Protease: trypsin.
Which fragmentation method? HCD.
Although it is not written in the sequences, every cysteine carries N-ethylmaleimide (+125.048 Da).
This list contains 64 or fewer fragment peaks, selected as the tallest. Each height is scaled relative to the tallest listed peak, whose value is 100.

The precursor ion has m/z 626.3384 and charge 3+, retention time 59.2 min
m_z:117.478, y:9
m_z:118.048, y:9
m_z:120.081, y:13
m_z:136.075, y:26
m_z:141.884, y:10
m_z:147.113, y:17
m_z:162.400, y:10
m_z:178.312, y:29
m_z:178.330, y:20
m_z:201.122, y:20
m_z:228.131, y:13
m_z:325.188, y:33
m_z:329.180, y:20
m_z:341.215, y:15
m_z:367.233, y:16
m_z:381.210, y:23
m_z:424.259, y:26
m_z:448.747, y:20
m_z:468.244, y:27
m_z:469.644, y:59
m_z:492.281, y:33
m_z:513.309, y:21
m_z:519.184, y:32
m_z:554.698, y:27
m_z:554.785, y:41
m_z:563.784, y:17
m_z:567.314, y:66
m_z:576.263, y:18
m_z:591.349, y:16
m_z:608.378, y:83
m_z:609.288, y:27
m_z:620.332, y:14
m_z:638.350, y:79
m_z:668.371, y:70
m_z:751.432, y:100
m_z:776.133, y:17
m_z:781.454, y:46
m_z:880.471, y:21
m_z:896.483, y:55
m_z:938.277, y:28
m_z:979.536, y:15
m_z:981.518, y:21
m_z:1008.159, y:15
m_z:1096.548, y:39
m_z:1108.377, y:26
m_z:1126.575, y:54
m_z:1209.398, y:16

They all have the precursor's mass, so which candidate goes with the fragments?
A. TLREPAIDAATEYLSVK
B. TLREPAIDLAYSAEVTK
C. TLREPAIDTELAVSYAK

C, TLREPAIDTELAVSYAK.

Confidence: confident
Assignments: 136.075 is immonium Y | 147.113 is y(1) | 201.122 is y(2)-NH3 | 381.210 is y(3) | 448.747 is b(8)++ | 468.244 is y(4) | 554.785 is b(10)-H2O++ | 563.784 is b(10)++ | 567.314 is y(5) | 620.332 is b(11)++ | 638.350 is y(6) | 668.371 is b(6) | 751.432 is y(7) | 781.454 is b(7) | 880.471 is y(8) | 896.483 is b(8) | 981.518 is y(9) | 1096.548 is y(10) | 1126.575 is b(10)